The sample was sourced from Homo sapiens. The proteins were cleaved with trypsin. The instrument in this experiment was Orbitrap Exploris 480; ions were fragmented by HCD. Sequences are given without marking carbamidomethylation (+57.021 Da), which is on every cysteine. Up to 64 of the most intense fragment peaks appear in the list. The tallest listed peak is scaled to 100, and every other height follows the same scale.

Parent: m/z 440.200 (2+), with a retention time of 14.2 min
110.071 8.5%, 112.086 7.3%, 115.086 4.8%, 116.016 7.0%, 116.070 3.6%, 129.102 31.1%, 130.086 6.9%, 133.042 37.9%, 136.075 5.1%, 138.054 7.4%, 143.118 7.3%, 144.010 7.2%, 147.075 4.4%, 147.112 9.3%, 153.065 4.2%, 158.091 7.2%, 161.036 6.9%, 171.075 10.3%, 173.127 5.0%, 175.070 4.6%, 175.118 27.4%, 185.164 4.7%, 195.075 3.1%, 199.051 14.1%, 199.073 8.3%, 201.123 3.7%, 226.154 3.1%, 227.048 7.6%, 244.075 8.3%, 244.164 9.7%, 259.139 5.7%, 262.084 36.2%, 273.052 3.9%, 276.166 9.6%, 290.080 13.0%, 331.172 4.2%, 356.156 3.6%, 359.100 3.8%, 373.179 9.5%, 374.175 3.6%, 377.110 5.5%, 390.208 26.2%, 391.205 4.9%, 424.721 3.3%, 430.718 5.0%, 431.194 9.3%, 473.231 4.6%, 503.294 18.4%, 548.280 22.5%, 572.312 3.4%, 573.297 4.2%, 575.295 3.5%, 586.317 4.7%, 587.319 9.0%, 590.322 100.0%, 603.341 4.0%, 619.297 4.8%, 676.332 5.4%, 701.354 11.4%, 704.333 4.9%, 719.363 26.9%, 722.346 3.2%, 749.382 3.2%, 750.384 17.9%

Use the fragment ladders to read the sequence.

The precursor ion (m/z 440.200, charge 2+) has a neutral mass of 878.385 Da.

Here is the y series, read from the C-terminus and starting from water plus a proton (19.018):
y1 175.118: +156.100 = R
y2 276.166: +101.048 = T
y3 390.208: +114.042 = N
y4 503.294: +113.086 = L/I
y5 590.322: +87.028 = S
y6 719.363: +129.041 = E
What is left from the last y ion to MH+: 160.03 = C(+57.02)

The b-ion series, read from the N-terminus, with a start of 1.007 (one proton):
b2 290.080: +289.073 = maybe C(+57.02) + E; order not shown
b3 377.110: +87.030 = S

We match the spectrum to CESLNTR, calculated mass 878.392 Da. Note that the steps do not separate L from I.

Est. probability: 99%
Assigned peaks: 112.086: immonium R-NH3, 133.042: a1, 158.091: y1-NH3, 173.127: internal SL-CO, 175.118: y1, 201.123: internal SL, 259.139: y2-NH3, 262.084: a2, 276.166: y2, 290.080: b2, 359.100: b3-H2O, 373.179: y3-NH3, 377.110: b3, 390.208: y3, 431.194: parent-H2O^2, 503.294: y4, 572.312: y5-H2O, 573.297: y5-NH3, 590.322: y5, 701.354: y6-H2O, 719.363: y6